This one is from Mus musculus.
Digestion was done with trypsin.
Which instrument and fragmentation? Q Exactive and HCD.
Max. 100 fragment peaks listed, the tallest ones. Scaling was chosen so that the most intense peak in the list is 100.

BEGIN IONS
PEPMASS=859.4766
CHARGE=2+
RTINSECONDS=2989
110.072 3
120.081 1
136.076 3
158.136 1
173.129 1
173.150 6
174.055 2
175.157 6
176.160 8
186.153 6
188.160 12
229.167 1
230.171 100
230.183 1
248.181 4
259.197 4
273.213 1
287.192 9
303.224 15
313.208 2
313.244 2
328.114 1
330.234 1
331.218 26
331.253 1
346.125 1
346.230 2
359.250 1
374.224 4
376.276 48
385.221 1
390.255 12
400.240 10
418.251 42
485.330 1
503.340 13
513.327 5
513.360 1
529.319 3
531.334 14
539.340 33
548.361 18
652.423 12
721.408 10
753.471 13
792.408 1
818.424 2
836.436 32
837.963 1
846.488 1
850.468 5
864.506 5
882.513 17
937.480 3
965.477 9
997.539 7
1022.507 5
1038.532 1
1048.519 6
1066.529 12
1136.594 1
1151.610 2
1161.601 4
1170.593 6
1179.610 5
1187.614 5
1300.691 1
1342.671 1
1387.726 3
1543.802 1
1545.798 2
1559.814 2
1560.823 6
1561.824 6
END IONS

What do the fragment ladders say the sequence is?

From precursor m/z 859.4766 and charge 2+, the neutral mass comes to 1716.939 Da.

Start at 19.018 (water plus a proton) and follow the y series from the C-terminus:
y1 376.276: +357.258 = K(+229.16)
y2 539.340: +163.064 = Y
y3 652.423: +113.083 = L/I
y4 753.471: +101.048 = T
y5 882.513: +129.042 = E
y6 997.539: +115.026 = D
y7 1187.614: +190.075 = W(+3.99)
y8 1300.691: +113.077 = L/I
y9 1387.726: +87.035 = S
Beyond the last y ion, up to the whole peptide (MH+): 330.22 = T with the terminal +229.16

In the b series, reading runs from the N-terminus and begins at a proton (1.007):
b1 331.218: +330.211 = T with the terminal +229.16
b2 418.251: +87.033 = S
b3 531.334: +113.083 = L/I
b4 721.408: +190.074 = W(+3.99)
b5 836.436: +115.028 = D
b6 965.477: +129.041 = E
b7 1066.529: +101.052 = T
b8 1179.610: +113.081 = L/I
b9 1342.671: +163.061 = Y
Gap from the last b ion to MH+ - H2O: 357.26 = K(+229.16)

The matched peptide is (+229.16)-TSIW(+3.99)DETLYK(+229.16), calculated mass 1716.934 Da. The mass differences alone cannot distinguish L from I.

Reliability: high, 90%
What each peak is: 230.171 [intact tag] | 376.276 [y1] | 418.251 [b2] | 539.340 [y2] | 836.436 [b5] | 331.218 [b1] | 882.513 [y5] | 303.224 [a1] | 531.334 [b3] | 753.471 [y4] | 503.340 [a3] | 652.423 [y3] | 390.255 [a2] | 1066.529 [b7] | 400.240 [b2-18] | 721.408 [b4] | 965.477 [b6] | 997.539 [y6] | 1048.519 [b7-18] | 1170.593 [y7-17] | 864.506 [y5-18] | 513.327 [b3-18] | 1179.610 [b8] | 850.468 [p-18^2] | 1187.614 [y7] | 1161.601 [b8-18] | 136.076 [Y immonium] | 1387.726 [y9] | 937.480 [a6] | 818.424 [b5-18] | 1151.610 [a8] | 1038.532 [a7] | 346.125 [int(DET)] | 1342.671 [b9] | 328.114 [int(DET-18)] | 1300.691 [y8] | 359.250 [y1-17]